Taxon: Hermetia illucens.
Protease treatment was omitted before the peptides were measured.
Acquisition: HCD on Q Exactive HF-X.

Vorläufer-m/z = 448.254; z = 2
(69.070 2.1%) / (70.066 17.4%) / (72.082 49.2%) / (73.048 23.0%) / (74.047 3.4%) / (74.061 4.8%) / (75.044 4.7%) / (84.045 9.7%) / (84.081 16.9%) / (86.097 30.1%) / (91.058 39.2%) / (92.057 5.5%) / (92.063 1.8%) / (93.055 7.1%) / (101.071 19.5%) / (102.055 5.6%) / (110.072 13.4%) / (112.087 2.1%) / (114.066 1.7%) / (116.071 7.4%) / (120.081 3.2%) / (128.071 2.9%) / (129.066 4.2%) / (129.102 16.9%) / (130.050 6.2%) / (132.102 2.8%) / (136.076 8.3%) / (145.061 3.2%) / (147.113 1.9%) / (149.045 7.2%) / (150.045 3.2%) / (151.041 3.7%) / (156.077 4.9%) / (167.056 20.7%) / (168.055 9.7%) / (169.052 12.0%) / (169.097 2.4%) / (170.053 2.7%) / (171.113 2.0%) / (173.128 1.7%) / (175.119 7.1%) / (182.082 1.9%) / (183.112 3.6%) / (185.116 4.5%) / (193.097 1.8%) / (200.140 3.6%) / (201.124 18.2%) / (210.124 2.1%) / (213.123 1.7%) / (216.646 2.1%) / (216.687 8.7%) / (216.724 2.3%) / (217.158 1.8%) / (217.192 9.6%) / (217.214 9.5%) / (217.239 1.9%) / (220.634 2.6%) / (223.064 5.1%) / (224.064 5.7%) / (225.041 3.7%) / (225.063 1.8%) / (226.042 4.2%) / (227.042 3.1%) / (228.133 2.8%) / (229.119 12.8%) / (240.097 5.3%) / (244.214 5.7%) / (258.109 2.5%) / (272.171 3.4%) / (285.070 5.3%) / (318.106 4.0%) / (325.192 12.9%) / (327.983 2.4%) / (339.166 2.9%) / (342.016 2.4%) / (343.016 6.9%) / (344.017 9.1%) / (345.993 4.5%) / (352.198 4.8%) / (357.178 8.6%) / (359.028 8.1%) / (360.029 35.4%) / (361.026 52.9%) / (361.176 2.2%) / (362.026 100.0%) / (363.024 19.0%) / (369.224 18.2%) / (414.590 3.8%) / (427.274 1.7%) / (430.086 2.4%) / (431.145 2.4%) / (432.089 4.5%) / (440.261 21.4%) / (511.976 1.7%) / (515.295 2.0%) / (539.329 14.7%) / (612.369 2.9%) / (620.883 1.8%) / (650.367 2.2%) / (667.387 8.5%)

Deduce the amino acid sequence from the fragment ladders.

The precursor sits at m/z 448.254 with charge 2+, so the neutral mass is 894.493 Da.

For the y series, read from the C-terminus and start from water plus a proton (19.018):
y1 175.119: +156.101 = R
y2 272.171: +97.052 = P
y3 369.224: +97.053 = P
y4 440.261: +71.037 = A
y5 539.329: +99.068 = V
y6 667.387: +128.058 = Q
Subtracting the last y ion from MH+: 228.11 = possibly D + L/I, or E + V

b ladder from the N-terminus, baseline proton = 1.007:
b2 229.119: +228.112 = possibly D + L/I, or E + V, or M + P
b3 357.178: +128.059 = Q

Combined: [228.112 Da]QVAPPR. These steps give only the mass of each gap.

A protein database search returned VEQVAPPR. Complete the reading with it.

228.112 Da is VE, whose residues add up to 228.111.
The peptide's calculated mass is 894.492 Da.

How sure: confident
Peaks accounted for: {"70.066": "immonium P", "72.082": "immonium V", "84.045": "immonium E-H2O", "101.071": "immonium Q", "102.055": "immonium E", "112.087": "immonium R-NH3", "175.119": "y1+", "201.124": "a2+", "220.634": "y4++", "229.119": "b2+", "272.171": "y2+", "339.166": "b3-H2O+", "352.198": "y3-NH3+", "357.178": "b3+", "369.224": "y3+", "440.261": "y4+", "539.329": "y5+", "650.367": "y6-NH3+", "667.387": "y6+"}